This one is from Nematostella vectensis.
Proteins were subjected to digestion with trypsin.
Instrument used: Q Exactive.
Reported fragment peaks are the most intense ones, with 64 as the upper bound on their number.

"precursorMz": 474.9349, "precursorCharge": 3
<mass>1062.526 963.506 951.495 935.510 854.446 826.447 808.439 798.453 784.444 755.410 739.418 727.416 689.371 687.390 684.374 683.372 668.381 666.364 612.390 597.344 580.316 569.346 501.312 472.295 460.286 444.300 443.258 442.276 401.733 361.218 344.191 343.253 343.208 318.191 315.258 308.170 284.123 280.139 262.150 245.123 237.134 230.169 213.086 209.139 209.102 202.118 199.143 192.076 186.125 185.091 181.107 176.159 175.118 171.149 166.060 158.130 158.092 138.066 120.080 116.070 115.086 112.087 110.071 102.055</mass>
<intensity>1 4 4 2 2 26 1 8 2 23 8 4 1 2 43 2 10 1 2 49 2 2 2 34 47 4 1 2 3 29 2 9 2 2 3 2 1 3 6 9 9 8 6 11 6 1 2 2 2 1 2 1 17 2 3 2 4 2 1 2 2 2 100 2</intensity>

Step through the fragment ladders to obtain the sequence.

The 3+ precursor ion, m/z 474.9349, has neutral mass 1421.783 Da.

Starting from water plus a proton (19.018), the y series reads from the C-terminus:
y1 175.118: +156.100 = R
y2 262.150: +87.032 = S
y3 361.218: +99.068 = V
y4 460.286: +99.068 = V
y5 597.344: +137.058 = H
y6 668.381: +71.037 = A
y7 739.418: +71.037 = A
y8 854.446: +115.028 = D
y9 951.495: +97.049 = P
From the end of the y ladder to the whole peptide (MH+): 471.30 = a gap that fits E + L/I, after taking off the terminal +229.16 (order open)

With a proton (1.007) as the starting point, the b ladder from the N-terminus reads:
b1 343.253: +342.246 = L/I with the terminal +229.16
b2 472.295: +129.042 = E
b3 569.346: +97.051 = P
b4 684.374: +115.028 = D
b5 755.410: +71.036 = A
b6 826.447: +71.037 = A
b7 963.506: +137.059 = H

With a calculated mass of 1421.783 Da, [TMT6plex]-LEPDAAHVVSR is the matched peptide. The steps do not tell L from I, so the letters chosen there are not shown by the ladders.

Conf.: 99%
Peak labels:
imm(E)	102.055
imm(H)	110.071
imm(R-17)	112.087
y1-17	158.092
VV-28 internal	171.149
y1	175.118
AH-28 internal	181.107
PD-28 internal	185.091
VV internal	199.143
AH internal	209.102
HV-28 internal	209.139
PD internal	213.086
tag ion	230.169
HV internal	237.134
y2-17	245.123
y2	262.150
AAH internal	280.139
PDA internal	284.123
AHV internal	308.170
a1	315.258
y3-18	343.208
b1	343.253
y3-17	344.191
y3	361.218
y4-18	442.276
y4-17	443.258
a2	444.300
y4	460.286
b2	472.295
b3	569.346
y5-17	580.316
y5	597.344
b4-18	666.364
y6	668.381
b4	684.374
a5	727.416
y7	739.418
b5	755.410
a6	798.453
b6-18	808.439
b6	826.447
y8	854.446
a7	935.510
y9	951.495
b7	963.506
y10-18	1062.526